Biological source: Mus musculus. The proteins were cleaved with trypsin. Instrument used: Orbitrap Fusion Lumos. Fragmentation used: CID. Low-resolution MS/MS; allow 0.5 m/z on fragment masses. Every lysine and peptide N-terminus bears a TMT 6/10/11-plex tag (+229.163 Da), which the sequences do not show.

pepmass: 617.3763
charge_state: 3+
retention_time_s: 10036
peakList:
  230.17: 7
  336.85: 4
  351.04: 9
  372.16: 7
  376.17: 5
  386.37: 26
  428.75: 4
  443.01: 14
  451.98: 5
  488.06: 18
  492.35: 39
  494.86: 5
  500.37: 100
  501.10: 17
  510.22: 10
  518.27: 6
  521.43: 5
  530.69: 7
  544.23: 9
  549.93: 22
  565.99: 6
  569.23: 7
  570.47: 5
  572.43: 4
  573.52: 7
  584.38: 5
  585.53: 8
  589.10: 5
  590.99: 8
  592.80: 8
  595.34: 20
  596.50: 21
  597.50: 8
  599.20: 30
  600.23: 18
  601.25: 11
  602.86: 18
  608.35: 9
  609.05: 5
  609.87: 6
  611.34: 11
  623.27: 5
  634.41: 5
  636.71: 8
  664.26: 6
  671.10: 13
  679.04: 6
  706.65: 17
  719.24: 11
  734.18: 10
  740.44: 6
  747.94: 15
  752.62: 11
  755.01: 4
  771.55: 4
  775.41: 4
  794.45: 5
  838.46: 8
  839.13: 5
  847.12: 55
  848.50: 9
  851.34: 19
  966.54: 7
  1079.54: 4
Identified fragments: 351.04 -> b2^2 | 386.37 -> b3^2 | 443.01 -> b4^2 | 500.37 -> b5^2 | 510.22 -> y4 | 549.93 -> b6^2 | 611.34 -> parent-18^3 | 623.27 -> y5 | 671.10 -> b8^2 | 706.65 -> b9^2 | 747.94 -> b10-18^2 | 771.55 -> b3 | 838.46 -> b11^2 | 851.34 -> y7 | 966.54 -> y8 | 1079.54 -> y9
Putative IDs:
1. KLALDVEIATYR: almost certain, 99%
Modified residues: only the fixed ones
Chemical formula: C79[13C]8H146N18[15N]2O23
Precursor error: -0.4 ppm
Matched intensity: 37%
Bonds covered: 9 of 11
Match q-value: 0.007
Observed mass: 1849.107 Da